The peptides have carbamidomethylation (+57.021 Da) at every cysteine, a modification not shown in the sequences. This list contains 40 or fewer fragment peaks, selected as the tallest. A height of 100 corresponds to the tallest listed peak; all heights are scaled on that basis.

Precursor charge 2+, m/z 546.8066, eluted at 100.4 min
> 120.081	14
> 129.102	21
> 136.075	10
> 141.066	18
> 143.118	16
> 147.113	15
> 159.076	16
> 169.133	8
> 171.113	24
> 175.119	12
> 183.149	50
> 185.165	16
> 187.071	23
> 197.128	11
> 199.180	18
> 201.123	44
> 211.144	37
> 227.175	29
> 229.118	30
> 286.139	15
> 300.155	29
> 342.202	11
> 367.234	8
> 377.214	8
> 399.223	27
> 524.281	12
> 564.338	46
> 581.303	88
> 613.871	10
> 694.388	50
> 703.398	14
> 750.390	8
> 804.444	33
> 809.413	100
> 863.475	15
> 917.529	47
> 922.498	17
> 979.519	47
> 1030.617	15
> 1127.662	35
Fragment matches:
120.081 Imm-F
143.118 a2
171.113 b2
175.119 y1
286.139 int GID
342.202 int IDL
377.214 y3
399.223 b4
524.281 y4
581.303 y5
694.388 y6
809.413 y7
922.498 y8
979.519 y9
Peptide matches:
1) LGIDLGFTTR - 50%
2) LGIDIGFTTR - 50%
Mass alone cannot separate the I and L versions.
Measured neutral mass: 1091.599 Da
Likely also present: ADLLVPIITGEKLEK [z=3] - y1 147.113, b2 187.071, b3 300.155, y6 703.398, y7 804.444, y8 917.529, y9 1030.617, y10 1127.662

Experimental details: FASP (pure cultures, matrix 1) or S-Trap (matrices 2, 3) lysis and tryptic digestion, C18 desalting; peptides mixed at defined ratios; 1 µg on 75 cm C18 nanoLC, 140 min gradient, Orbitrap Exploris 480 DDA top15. Digest: trypsin. The instrument was Orbitrap Exploris 480, and the fragmentation method was HCD.